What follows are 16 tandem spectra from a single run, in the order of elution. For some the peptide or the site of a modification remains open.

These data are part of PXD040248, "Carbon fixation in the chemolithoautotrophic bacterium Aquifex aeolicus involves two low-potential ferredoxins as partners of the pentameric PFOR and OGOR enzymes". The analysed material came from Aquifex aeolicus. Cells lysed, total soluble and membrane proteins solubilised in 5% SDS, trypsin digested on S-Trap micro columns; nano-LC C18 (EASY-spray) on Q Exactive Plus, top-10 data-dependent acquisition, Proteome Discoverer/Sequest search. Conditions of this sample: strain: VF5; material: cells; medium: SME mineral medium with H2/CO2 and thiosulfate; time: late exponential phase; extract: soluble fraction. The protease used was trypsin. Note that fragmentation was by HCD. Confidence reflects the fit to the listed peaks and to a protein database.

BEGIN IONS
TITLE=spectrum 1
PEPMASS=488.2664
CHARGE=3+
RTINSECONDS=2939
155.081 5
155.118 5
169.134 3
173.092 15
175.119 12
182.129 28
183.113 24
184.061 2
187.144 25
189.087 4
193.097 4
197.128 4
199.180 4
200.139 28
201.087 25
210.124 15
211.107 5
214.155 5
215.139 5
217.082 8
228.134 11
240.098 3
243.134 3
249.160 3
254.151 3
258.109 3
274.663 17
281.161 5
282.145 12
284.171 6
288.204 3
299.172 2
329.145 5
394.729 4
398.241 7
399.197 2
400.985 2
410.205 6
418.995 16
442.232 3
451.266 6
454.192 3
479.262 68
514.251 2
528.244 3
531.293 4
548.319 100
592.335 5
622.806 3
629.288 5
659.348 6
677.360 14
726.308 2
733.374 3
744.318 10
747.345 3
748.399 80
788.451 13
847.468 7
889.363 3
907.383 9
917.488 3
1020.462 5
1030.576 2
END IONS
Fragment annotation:
y(5): 592.335
y(7): 788.451
y(7)++: 394.729
y(8): 917.488
y(9): 1030.576
b(2): 215.139
b(2)-H2O: 197.128
a(2): 187.144
Call: TISEIEPVTTDKK via the M+2 peak - weak, 55%

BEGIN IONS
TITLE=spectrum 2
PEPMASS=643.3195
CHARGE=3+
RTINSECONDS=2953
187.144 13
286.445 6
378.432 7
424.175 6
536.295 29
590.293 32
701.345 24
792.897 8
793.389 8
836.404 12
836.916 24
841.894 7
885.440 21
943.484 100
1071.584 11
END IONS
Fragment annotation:
y(6): 701.345
y(14)++: 792.897
y(15)++: 836.404
y(16)+++: 590.293
Call: ASPSEGNIKEVNPEEQAK via the M+1 peak - weak, 60%

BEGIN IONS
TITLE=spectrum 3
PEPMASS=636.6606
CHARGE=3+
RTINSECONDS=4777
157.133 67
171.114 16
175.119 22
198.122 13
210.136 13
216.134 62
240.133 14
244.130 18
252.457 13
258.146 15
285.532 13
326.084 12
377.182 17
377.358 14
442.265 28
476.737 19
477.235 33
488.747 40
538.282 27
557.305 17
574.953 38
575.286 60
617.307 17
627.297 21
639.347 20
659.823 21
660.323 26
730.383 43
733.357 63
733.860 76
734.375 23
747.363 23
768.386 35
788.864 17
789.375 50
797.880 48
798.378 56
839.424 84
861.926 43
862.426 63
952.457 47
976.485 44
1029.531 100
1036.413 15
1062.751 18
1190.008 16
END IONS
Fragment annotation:
y(1): 175.119
y(5): 639.347
y(6): 768.386
y(7): 839.424
y(8): 976.485
y(8)++: 488.747
y(9)++: 538.282
y(12)++: 659.823
y(13)++: 733.357
y(14)++: 797.880
y(15)++: 861.926
y(15)+++: 574.953
b(4): 442.265
a(2): 157.133
y(15)+++ isotope: 575.286
y(12)++ isotope: 660.323
y(13)++ isotope: 733.860
y(14)++ isotope: 798.378
y(15)++ isotope: 862.426
Call: AIKEFGGEVHAEISYTR via the M+1 peak - very strong, 99%
Modified residues: none

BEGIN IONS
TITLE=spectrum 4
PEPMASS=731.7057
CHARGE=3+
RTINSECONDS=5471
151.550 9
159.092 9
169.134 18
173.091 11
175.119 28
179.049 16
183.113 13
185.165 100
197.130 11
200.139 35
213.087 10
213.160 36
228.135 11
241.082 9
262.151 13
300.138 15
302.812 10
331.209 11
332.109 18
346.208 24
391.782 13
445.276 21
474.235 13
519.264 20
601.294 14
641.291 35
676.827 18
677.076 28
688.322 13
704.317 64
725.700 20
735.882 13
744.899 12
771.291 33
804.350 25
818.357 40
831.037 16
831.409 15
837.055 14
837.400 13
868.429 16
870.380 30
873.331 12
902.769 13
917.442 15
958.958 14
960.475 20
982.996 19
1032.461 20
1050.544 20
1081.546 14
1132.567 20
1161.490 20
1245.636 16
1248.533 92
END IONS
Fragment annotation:
y(1): 175.119
y(2): 262.151
y(6): 704.317
y(7): 818.357
y(14)++: 868.429
b(2): 228.135
b(9): 1132.567
b(10): 1245.636
y(15)-NH3++: 917.442
b(12)-NH3++: 735.882
a(2): 200.139
Call: NLLDVREEYIKNPSEESR via the M+2 peak - strong, 90%
Modified residues: none

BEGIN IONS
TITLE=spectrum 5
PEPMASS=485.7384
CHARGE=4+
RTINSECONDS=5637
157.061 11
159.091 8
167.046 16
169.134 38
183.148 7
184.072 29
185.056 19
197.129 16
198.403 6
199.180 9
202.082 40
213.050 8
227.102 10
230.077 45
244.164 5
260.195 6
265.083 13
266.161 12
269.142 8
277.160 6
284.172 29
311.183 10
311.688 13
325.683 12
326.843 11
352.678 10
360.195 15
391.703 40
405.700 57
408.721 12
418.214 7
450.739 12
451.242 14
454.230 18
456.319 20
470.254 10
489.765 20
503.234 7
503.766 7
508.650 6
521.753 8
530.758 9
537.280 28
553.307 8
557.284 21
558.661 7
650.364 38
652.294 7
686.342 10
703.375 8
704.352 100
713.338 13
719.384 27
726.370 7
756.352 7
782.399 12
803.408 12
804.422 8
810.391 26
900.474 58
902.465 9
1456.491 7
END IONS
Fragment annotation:
y(2): 284.172
y(3): 470.254
y(4): 557.284
y(5): 704.352
y(5)++: 352.678
y(6): 803.408
y(7): 900.474
y(7)++: 450.739
y(8)++: 530.758
b(2): 230.077
y(2)-H2O: 266.161
y(5)-H2O: 686.342
y(8)-H2O++: 521.753
b(2)-NH3: 213.050
a(2): 202.082
int(PGR): 311.183
int(PGRPE): 537.280
int(PGRPEI): 650.364
Imm-W: 159.091
y(7)++ isotope: 451.242
Call: NDPGRPEIC[Carbamidomethyl]PVFSWHK via the M+1 peak - very strong, 99%
Modified residues: carbamidomethylation on C9

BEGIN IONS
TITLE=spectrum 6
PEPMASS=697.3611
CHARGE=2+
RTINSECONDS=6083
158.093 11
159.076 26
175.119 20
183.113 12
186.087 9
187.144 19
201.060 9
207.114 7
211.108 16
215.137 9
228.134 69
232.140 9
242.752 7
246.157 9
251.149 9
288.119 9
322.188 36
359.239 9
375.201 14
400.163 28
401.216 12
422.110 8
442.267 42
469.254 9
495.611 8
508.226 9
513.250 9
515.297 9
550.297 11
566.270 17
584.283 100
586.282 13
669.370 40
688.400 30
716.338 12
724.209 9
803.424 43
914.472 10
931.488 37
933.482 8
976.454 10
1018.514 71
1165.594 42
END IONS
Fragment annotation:
y(1): 175.119
y(2): 246.157
y(3): 359.239
y(6): 688.400
y(7): 803.424
y(8): 931.488
y(9): 1018.514
y(10): 1165.594
b(2): 228.134
b(3): 375.201
y(1)-NH3: 158.093
y(8)-NH3: 914.472
b(2)-NH3: 211.108
Call: LNFSQDSEILAR via the M+1 peak - very strong, 99%
Modified residues: none

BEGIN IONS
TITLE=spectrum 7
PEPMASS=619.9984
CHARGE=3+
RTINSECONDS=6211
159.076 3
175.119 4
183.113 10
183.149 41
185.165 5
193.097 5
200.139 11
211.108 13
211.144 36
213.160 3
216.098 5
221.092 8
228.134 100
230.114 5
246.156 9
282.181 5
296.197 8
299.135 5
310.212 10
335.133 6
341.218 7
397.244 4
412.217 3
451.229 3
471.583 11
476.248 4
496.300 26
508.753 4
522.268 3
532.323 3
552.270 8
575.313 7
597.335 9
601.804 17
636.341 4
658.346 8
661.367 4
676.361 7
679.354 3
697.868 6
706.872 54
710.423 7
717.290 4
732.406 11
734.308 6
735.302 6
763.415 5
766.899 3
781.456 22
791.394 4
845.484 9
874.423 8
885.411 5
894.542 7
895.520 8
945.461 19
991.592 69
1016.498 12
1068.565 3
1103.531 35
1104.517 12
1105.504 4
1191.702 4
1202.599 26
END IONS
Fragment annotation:
y(5): 597.335
y(6): 710.423
y(7): 781.456
y(8): 894.542
y(9): 991.592
y(9)++: 496.300
y(11): 1191.702
b(2): 221.092
a(2): 193.097
int(SAA): 230.114
int(PIA): 282.181
int(ALHE): 451.229
int(PIALH): 532.323
int(PIALHE): 661.367
Call: YGN[Deamidated]TSAASIPIALHEAIK via the M+1 peak - weak, 60%; YGNTSAASIPIALHEAIK via the M+2 peak - very weak, 25%

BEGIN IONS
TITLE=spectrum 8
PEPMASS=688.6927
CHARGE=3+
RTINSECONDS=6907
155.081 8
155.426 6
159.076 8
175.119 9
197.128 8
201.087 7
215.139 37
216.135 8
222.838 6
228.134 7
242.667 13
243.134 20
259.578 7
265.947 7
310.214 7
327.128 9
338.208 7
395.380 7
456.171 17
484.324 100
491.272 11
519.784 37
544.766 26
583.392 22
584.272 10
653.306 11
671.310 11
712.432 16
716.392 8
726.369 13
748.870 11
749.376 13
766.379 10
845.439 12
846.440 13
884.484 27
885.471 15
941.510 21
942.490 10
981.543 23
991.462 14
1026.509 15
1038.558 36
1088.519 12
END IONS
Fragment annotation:
y(1): 175.119
y(4): 484.324
y(4)++: 242.667
y(5): 583.392
y(6): 712.432
y(7): 884.484
y(8): 941.510
y(9): 1038.558
y(9)++: 519.784
b(2): 243.134
b(8): 1026.509
b(3)-H2O: 338.208
b(6)-H2O: 716.392
b(7)-H2O: 845.439
a(2): 215.139
int(PG): 155.081
int(VP): 197.128
int(SK): 216.135
int(PVI): 310.214
int(PGD[Carbamidomethyl]): 327.128
int(PGD[Carbamidomethyl]E): 456.171
int(KYEY): 584.272
b(7)-H2O isotope: 846.440
Call: ELLSKYEYPGD[Carbamidomethyl]EVPVIR - moderate, 70%

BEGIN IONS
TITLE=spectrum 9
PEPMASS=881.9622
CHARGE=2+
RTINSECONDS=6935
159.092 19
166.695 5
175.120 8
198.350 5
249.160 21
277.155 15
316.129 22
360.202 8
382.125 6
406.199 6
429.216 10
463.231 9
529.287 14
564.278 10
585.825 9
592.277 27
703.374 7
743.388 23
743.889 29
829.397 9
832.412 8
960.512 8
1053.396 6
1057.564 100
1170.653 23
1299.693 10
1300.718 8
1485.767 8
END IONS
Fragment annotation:
y(1): 175.120
y(3): 360.202
y(6): 703.374
y(7): 832.412
y(8): 960.512
y(9): 1057.564
y(9)++: 529.287
y(10): 1170.653
y(10)++: 585.825
y(11): 1299.693
y(12): 1485.767
y(12)++: 743.388
b(2): 277.155
b(3): 463.231
b(4): 592.277
a(2): 249.160
a(4): 564.278
int(WE): 316.129
int(IWE): 429.216
Imm-W: 159.092
y(12)++ isotope: 743.889
Call: YIWELPKETIEGQR via the M+1 peak - very strong, 99%
Modified residues: none

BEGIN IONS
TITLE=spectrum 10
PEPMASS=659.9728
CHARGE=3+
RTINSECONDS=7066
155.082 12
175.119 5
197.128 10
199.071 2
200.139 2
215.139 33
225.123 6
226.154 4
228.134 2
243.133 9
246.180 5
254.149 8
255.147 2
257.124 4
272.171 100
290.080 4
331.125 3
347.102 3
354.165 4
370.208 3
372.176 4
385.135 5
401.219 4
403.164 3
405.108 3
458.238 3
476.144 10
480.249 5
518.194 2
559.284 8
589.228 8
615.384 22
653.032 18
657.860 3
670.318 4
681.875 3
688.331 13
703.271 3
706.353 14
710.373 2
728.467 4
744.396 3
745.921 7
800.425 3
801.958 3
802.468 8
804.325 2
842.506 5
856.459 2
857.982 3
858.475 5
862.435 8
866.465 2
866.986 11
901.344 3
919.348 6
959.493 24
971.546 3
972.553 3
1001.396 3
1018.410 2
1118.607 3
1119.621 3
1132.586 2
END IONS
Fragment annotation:
y(1): 175.119
y(2): 272.171
y(4): 458.238
y(5): 559.284
y(6): 706.353
y(8): 862.435
y(9): 959.493
y(9)++: 480.249
b(3): 347.102
b(4): 476.144
b(5): 589.228
b(6): 703.271
b(7): 804.325
b(8): 919.348
b(9): 1018.410
y(2)-NH3: 255.147
b(8)-H2O: 901.344
b(9)-NH3: 1001.396
int(PG): 155.082
int(VP): 197.128
int(IN-CO): 200.139
int(EI-CO): 215.139
int(EI-H2O): 225.123
int(IN): 228.134
int(EI): 243.133
int(VPG): 254.149
int(C[Carbamidomethyl]E): 290.080
int(NTD): 331.125
int(PGVF): 401.219
int(C[Carbamidomethyl]EI): 403.164
int(DC[Carbamidomethyl]E): 405.108
int(DC[Carbamidomethyl]EI): 518.194
Call: ADC[Carbamidomethyl]EINTDVPGVFTADPR via the M+1 peak - very strong, 99%
Modified residues: carbamidomethylation on C3

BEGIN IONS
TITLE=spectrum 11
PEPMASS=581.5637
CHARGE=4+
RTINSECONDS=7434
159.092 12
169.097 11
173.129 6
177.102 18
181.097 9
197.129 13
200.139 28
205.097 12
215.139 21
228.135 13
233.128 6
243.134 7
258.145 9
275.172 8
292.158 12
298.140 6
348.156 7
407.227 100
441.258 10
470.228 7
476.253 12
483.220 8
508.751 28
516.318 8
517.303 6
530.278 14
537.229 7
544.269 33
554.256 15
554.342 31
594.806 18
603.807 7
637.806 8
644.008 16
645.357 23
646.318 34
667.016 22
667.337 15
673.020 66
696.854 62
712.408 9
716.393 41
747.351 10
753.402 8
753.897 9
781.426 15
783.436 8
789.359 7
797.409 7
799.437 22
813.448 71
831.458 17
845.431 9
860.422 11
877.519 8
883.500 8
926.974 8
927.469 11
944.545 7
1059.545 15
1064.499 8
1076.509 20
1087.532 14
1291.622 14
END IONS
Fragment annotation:
y(2): 275.172
y(4): 517.303
y(7): 831.458
y(8): 944.545
y(10)++: 594.806
y(12)++: 696.854
y(13)++: 753.402
y(16)++: 926.974
b(2): 243.134
y(2)-NH3: 258.145
y(7)-H2O: 813.448
y(7)-H2O++: 407.227
b(6)-H2O: 712.408
b(7)-H2O: 799.437
a(2): 215.139
int(PYS): 348.156
int(KPYS): 476.253
y(16)++ isotope: 927.469
Call: EIVKPYSIGFEDLGKEIEQK via the M+1 peak - very strong, 99%
Modified residues: none

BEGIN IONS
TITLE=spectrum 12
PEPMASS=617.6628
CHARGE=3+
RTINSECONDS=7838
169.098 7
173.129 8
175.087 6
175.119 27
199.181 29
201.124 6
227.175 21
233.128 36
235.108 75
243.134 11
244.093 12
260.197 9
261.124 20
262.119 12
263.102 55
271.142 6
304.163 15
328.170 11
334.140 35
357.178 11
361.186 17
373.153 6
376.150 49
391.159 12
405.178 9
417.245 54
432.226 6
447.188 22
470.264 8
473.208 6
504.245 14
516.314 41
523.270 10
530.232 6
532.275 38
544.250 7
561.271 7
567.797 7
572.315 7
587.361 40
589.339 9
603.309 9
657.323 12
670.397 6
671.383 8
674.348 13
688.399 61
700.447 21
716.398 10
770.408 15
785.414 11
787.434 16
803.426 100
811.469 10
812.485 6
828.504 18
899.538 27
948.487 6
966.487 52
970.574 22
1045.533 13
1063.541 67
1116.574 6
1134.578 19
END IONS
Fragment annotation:
y(1): 175.119
y(2): 304.163
y(3): 417.245
y(4): 516.314
y(6): 688.399
y(7): 803.426
y(8): 966.487
y(9): 1063.541
y(9)++: 532.275
y(10): 1134.578
y(10)++: 567.797
b(2): 227.175
b(4): 470.264
b(6): 716.398
b(7): 787.434
y(7)-H2O: 785.414
y(9)-H2O: 1045.533
y(9)-H2O++: 523.270
y(10)-H2O: 1116.574
b(7)-NH3: 770.408
a(2): 199.181
int(AP): 169.098
int(TV-CO): 173.129
int(TV): 201.124
int(PY-CO): 233.128
int(LE): 243.134
int(EN): 244.093
int(PY): 261.124
int(NF): 262.119
int(LEN): 357.178
int(NFV): 361.186
int(ENF-H2O): 373.153
int(PYD): 376.150
int(ENF): 391.159
int(NFVA): 432.226
int(APYD): 447.188
int(LENF): 504.245
Call: ILENFVAPYDATVIER via the M+1 peak - very strong, 98%
Modified residues: none

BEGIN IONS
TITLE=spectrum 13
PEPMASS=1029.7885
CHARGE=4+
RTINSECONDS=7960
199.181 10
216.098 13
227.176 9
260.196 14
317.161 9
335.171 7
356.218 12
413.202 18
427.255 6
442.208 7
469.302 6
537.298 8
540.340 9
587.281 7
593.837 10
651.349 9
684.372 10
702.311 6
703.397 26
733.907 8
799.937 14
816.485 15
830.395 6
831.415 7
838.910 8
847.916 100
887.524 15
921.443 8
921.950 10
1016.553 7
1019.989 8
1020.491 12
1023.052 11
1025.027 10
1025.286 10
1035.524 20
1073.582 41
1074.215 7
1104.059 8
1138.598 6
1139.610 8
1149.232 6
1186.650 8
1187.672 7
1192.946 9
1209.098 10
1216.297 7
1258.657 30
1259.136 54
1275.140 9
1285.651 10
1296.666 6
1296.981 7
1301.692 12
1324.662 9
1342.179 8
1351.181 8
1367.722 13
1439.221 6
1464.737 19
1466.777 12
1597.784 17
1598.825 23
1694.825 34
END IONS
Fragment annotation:
y(2): 260.196
y(6): 703.397
y(7): 816.485
y(8): 887.524
y(9): 1016.553
y(10): 1073.582
y(10)++: 537.298
y(11): 1186.650
y(11)++: 593.837
y(12): 1301.692
y(12)++: 651.349
y(15)++: 799.937
y(19)++: 1035.524
y(20)++: 1104.059
y(23)+++: 831.415
y(24)++: 1275.140
y(25)++: 1324.662
y(36)+++: 1296.666
b(2): 227.176
b(3): 356.218
b(4): 469.302
b(5): 540.340
b(10): 1139.610
b(12): 1367.722
b(12)++: 684.372
b(13)++: 733.907
b(19)++: 1023.052
b(22)++: 1209.098
b(23)++: 1258.657
b(27)++: 1464.737
b(36)+++: 1285.651
b(25)-NH3++: 1342.179
a(2): 199.181
p-NH3++++: 1025.027
int(PSID): 413.202
int(IELA): 427.255
p-NH3++++ isotope: 1025.286
Call: IIELALQDKDVEVVGGVEHPDC[Carbamidomethyl]VPSIDLGEALGKEELK via the M+2 peak - very strong, 99%
Modified residues: carbamidomethylation on C22

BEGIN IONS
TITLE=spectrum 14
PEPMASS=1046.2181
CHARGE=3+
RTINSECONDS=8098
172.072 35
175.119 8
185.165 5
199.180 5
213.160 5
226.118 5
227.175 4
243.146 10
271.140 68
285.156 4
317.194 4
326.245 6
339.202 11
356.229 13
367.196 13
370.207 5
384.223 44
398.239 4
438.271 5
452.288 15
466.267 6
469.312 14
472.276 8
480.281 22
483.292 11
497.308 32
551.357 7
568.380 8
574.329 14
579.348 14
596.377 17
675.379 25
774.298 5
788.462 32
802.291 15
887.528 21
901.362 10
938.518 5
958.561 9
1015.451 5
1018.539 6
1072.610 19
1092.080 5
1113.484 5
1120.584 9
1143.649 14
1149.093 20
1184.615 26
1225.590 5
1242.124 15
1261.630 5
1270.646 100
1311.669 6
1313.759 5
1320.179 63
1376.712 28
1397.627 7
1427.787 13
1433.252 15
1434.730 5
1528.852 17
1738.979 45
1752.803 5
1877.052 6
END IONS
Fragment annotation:
y(1): 175.119
y(3): 317.194
y(6): 574.329
y(7): 675.379
y(8): 788.462
y(9): 887.528
y(10): 958.561
y(11): 1072.610
y(12): 1143.649
y(14): 1313.759
y(16): 1427.787
y(17): 1528.852
y(19): 1738.979
y(20)++: 938.518
y(21)++: 1018.539
y(22)++: 1092.080
y(23)++: 1120.584
y(24)++: 1149.093
y(25)++: 1184.615
y(26)++: 1242.124
y(27)++: 1270.646
y(28)++: 1320.179
y(29)++: 1376.712
y(30)++: 1433.252
b(2): 172.072
b(3): 271.140
b(4): 384.223
b(5): 497.308
b(6): 596.377
y(27)-H2O++: 1261.630
y(28)-NH3++: 1311.669
b(4)-NH3: 367.196
b(5)-NH3: 480.281
b(6)-NH3: 579.348
a(3): 243.146
a(4): 356.229
a(5): 469.312
a(6): 568.380
int(VL-CO): 185.165
int(LL-CO): 199.180
int(VL): 213.160
int(LL): 227.175
int(NAV): 285.156
int(VLL): 326.245
int(IANA): 370.207
int(NAVI): 398.239
Call: GNVLLVGDAGGFC[Carbamidomethyl]HPITGGGIANAVITGSIAAR via the M+1 peak - very strong, 98%
Modified residues: carbamidomethylation on C13

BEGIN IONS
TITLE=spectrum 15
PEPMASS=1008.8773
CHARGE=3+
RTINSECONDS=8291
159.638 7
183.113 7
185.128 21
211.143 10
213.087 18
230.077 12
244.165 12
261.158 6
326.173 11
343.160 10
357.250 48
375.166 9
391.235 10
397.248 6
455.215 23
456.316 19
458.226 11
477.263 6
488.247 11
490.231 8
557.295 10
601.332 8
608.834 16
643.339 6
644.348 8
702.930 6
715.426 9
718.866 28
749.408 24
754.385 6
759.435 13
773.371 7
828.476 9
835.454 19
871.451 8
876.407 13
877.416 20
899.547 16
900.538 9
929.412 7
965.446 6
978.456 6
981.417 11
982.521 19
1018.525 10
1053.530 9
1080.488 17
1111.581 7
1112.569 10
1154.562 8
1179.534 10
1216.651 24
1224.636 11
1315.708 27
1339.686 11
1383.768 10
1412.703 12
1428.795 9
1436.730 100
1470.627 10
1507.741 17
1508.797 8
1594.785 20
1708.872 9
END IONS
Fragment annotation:
y(3): 357.250
y(4): 456.316
y(7): 835.454
y(8): 982.521
y(9): 1111.581
y(10): 1224.636
y(11): 1339.686
y(12): 1436.730
y(12)++: 718.866
y(13): 1507.741
y(13)++: 754.385
y(14): 1594.785
b(2): 185.128
b(7): 759.435
b(11): 1216.651
b(11)++: 608.834
b(12): 1315.708
b(13): 1428.795
b(6)-NH3: 643.339
b(14)-H2O++: 749.408
int(PL): 211.143
int(PD): 213.087
int(LF): 261.158
int(PDL): 326.173
int(PDLE): 455.215
int(KEEA): 458.226
Call: IALFTNVKEEAVISAPDLEFSYEVPLK via the M+2 peak - very strong, 99%
Modified residues: none

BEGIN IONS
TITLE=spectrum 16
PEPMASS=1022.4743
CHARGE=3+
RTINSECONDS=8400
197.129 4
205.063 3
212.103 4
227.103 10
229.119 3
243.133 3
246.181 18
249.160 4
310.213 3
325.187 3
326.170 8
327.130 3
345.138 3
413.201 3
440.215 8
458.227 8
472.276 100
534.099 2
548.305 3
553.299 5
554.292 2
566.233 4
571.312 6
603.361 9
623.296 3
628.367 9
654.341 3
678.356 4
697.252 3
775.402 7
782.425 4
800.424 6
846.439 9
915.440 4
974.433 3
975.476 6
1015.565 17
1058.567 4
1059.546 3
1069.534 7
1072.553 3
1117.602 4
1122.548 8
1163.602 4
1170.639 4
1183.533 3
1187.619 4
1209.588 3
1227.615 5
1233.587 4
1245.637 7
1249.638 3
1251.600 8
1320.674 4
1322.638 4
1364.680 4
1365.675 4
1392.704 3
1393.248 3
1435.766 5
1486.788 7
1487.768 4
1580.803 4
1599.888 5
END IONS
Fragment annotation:
y(2): 246.181
y(4): 472.276
y(6): 628.367
y(7): 775.402
y(8): 846.439
y(9): 975.476
y(10): 1122.548
y(11): 1251.600
y(12): 1364.680
b(2): 229.119
b(4): 458.227
b(5): 571.312
b(7): 800.424
b(8): 915.440
y(11)-H2O: 1233.587
b(4)-H2O: 440.215
b(5)-H2O: 553.299
b(6)-H2O: 654.341
int(VP): 197.129
int(M[Oxidation]G): 205.063
int(PE): 227.103
int(LE): 243.133
int(VPE): 326.170
int(DQT-H2O): 327.130
int(DQT): 345.138
y(12) isotope: 1365.675
Call: IDQTLTQDATGTMC[Carbamidomethyl]YLEFEAM[Oxidation]GVPEVK via the M+2 peak - very strong, 99%
Modified residues: carbamidomethylation on C14 and oxidation on M21